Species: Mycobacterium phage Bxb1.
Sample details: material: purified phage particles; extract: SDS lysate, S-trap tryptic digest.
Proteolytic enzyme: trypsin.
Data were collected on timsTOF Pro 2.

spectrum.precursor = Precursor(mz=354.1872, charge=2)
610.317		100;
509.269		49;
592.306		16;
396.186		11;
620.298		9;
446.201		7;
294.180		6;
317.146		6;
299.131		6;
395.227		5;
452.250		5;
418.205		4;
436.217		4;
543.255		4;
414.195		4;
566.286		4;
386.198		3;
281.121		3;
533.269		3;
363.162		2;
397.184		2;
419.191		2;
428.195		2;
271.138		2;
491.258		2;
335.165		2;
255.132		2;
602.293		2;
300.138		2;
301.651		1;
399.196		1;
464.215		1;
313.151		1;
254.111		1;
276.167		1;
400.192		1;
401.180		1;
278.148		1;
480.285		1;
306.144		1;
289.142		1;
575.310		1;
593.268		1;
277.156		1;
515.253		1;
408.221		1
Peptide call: PTGGTFK (very high, 99%)
Elemental formula: C32H50N8O10
Theoretical neutral mass: 706.3650 Da
Error: -7.3 ppm
Backbone bonds with an ion: 5 of 6
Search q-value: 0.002
Taxon: Mycobacterium phage
Neutral mass: 706.360 Da
Order not shown by the fragments: F6-K7
Peak assignments:
610.317		100 (y6);
509.269		49 (y5);
592.306		16 (y6-H2O);
396.186		11 (b5-H2O);
620.298		9 (none);
446.201		7 (none);
294.180		6 (y2);
317.146		6 (internal TGGT);
299.131		6 (none);
395.227		5 (y3);
452.250		5 (y4);
418.205		4 (none);
436.217		4 (none);
543.255		4 (b6-H2O);
414.195		4 (b5);
566.286		4 (none);
386.198		3 (none);
281.121		3 (none);
533.269		3 (none);
363.162		2 (internal GGTF);
397.184		2 (none);
419.191		2 (none);
428.195		2 (none);
271.138		2 (none);
491.258		2 (y5-H2O);
335.165		2 (none);
255.132		2 (none);
602.293		2 (none);
300.138		2 (none);
301.651		1 (none);
399.196		1 (none);
464.215		1 (none);
313.151		1 (b4);
254.111		1 (none);
276.167		1 (y2-H2O);
400.192		1 (none);
401.180		1 (none);
278.148		1 (none);
480.285		1 (none);
306.144		1 (internal GTF);
289.142		1 (none);
575.310		1 (none);
593.268		1 (none);
277.156		1 (y2-NH3);
515.253		1 (none);
408.221		1 (none)